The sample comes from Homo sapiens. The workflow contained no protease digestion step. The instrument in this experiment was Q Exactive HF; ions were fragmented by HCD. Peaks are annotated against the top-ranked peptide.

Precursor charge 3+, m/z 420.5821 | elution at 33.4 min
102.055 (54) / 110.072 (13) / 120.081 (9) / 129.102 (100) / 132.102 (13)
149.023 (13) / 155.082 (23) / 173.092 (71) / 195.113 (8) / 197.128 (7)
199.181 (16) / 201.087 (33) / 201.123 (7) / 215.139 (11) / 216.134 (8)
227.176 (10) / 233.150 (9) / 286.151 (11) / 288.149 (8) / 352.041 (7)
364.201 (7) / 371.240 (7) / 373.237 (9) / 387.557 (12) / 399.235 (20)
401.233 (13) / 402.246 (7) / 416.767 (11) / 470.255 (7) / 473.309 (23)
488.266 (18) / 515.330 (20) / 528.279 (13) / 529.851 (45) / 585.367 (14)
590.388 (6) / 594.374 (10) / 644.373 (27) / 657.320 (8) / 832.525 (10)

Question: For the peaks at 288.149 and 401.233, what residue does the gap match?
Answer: Delta = 113.084; match: leucine or isoleucine (L/I) (residue mass 113.084).

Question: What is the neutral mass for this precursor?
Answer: The calculation (m/z − 1.00728) × 3 returns 1258.724 Da.

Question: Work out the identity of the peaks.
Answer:
immonium E 102.06
b3^2 201.12
b2 288.15
b6-18^2 364.20
a3 373.24
b3 401.23
y3 402.25
b4-18 470.26
b4 488.27
y4 515.33
y5 644.37

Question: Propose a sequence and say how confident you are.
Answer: RMISKEIRQV
Probability: 0.99
Not ruled out: none close

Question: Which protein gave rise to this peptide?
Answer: Rap guanine nucleotide exchange factor 6 (RAPGEF6, Q8TEU7), residues 1041 to 1050.